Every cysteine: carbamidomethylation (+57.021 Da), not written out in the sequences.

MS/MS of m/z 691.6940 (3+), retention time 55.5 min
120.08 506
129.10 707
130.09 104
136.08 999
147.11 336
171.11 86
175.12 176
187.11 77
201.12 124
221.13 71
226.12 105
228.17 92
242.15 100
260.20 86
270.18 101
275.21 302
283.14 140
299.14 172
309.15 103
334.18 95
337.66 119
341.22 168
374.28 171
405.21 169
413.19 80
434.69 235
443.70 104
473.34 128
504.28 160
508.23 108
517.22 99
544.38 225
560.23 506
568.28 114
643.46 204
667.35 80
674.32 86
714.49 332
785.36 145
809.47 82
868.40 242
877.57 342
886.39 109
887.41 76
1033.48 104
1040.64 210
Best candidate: [Carbamyl]-GSKEDPQTFYYAVAVVKK
Posterior probability: 0.99
Alternative assignments: -
Mods: carbamylation on the N-terminus; Calculated mass: 2072.0579 Da; Explained intensity: 67%; Protein match: Serotransferrin (TF, P02787); Measured neutral mass: 2072.060 Da
Matched peaks: 147.11 = y1, 275.21 = y2, 374.28 = y3, 473.34 = y4, 544.38 = y5, 714.49 = y7, 560.23 = b5, 886.39 = b8, 443.70 = b8²⁺, 129.10 = y1-H2O, 130.09 = y1-NH3, 299.14 = b3-NH3, 434.69 = b8-H2O²⁺, 508.23 = b9-H2O²⁺, 171.11 = int AV, 226.12 = int PQ, 228.17 = int VK, 242.15 = int AVA, 270.18 = int VAV, 334.18 = int YAV, 341.22 = int AVAV, 405.21 = int YAVA, 120.08 = imm. F, 136.08 = imm. Y

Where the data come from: The biological material was derived from Homo sapiens. Sample details: clinical group: histologically normal; time: fetal; material: gut; extract: basic reversed-phase peptide fractionation; method: basic reversed-phase fractionation, LTQ Orbitrap Elite; fraction: 22. Fragmentation by HCD.